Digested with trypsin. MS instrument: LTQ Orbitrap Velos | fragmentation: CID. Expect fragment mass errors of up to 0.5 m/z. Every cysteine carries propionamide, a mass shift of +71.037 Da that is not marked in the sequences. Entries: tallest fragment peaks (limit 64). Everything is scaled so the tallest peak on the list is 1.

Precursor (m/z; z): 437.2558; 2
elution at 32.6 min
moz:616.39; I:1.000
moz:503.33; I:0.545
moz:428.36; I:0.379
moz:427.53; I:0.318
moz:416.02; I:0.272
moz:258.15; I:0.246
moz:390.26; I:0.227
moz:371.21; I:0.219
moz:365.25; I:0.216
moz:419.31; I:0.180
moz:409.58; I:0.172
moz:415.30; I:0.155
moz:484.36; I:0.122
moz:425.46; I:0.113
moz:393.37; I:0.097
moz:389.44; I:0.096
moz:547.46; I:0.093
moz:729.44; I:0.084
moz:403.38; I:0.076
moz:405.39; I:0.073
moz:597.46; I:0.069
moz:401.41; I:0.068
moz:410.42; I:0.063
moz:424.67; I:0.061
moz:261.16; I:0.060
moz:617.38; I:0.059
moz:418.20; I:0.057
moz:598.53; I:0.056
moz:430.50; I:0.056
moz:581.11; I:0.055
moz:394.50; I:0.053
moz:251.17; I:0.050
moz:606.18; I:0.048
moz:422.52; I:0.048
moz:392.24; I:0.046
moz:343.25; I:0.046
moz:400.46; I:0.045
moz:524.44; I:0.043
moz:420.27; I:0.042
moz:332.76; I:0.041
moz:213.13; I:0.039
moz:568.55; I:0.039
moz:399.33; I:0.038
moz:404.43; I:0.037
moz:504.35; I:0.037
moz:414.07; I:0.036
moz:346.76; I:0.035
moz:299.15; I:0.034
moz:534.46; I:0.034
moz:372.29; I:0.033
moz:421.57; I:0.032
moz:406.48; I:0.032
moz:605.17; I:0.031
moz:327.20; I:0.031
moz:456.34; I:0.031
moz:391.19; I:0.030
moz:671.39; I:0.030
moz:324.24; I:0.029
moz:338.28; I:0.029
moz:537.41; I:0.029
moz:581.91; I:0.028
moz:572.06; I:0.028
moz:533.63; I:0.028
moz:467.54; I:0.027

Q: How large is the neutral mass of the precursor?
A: 872.497 Da, i.e. (m/z − 1.00728) × 2.

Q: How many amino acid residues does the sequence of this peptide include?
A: 8 residues long.

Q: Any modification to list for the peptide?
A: None to report.

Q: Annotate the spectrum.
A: 258.15 b3, 365.25 y6^2, 371.21 b4, 390.26 y3, 391.19 y3 13C, 428.36 prec-H2O^2, 484.36 b5, 503.33 y4, 504.35 y4 13C, 616.39 y5, 617.38 y5 13C, 729.44 y6

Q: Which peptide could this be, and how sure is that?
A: {"SGILINEK": "confident"}

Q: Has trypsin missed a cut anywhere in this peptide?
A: Zero missed sites.

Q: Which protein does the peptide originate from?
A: Vitamin B12-dependent ribonucleotide reductase (CD630_12610, Q18BC3), residues 648 to 655.

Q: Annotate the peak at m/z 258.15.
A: m/z 258.15 is due to b3, that is, the first 3 residues (SGI), charge 1+.

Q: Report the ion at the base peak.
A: The identity of the m/z 616.39 peak is y5: the last 5 residues (LINEK), charge 1+.